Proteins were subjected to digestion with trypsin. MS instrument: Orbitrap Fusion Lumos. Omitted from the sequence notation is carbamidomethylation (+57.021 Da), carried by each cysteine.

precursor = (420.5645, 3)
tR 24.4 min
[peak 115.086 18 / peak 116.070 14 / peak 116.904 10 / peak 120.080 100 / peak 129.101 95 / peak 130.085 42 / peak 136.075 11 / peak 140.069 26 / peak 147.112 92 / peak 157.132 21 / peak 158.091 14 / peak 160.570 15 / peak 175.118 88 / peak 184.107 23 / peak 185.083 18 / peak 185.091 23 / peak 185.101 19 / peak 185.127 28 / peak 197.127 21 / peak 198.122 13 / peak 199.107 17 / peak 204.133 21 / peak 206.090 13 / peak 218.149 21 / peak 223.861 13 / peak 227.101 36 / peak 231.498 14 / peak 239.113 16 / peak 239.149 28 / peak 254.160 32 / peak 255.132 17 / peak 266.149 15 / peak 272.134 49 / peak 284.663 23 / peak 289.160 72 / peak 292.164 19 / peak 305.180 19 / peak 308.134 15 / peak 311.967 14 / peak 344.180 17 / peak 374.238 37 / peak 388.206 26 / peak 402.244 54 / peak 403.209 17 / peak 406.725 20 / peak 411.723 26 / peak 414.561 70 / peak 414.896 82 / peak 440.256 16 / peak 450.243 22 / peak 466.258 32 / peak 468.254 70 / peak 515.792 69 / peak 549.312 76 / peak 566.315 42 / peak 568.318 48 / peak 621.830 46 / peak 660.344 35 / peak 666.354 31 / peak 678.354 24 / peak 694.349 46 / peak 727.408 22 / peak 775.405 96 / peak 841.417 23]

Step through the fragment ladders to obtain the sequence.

The precursor appears at m/z 420.5645 with charge 3+; its neutral mass is 1258.672 Da.

y fragments, read from the C-terminus, starting with one water and one proton (19.018):
y1 175.118: +156.100 = R
y2 289.160: +114.042 = N
y3 402.244: +113.084 = L/I
y4 549.312: +147.068 = F
y5 678.354: +129.042 = E
y6 775.405: +97.051 = P
Step from the last y ion to MH+: 484.27 = an unassigned stretch

Putting the steps together: [484.27 Da]PEFLNR. This is not a full sequence. Each L may be isoleucine.

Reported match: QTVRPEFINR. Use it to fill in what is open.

QTVR weighs 484.276, for the gap of 484.27.
Its calculated mass is 1258.678 Da, and the precursor gives 1258.672.

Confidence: secure
Fragment ions: y1 = 175.118, y2 = 289.160, y3 = 402.244, y4 = 549.312, y5 = 678.354, y6 = 775.405, y6²⁺ = 388.206, y7²⁺ = 466.258, y8²⁺ = 515.792, y9²⁺ = 566.315, y1-NH3 = 158.091, y2-NH3 = 272.134, y5-H2O = 660.344, b4-NH3 = 468.254, b6-NH3 = 694.349, b7-NH3 = 841.417, precursor-H2O³⁺ = 414.561, int PE-CO = 199.107, int PE = 227.101, int RP = 254.160, F immonium = 120.080, precursor-H2O³⁺ iso1 = 414.896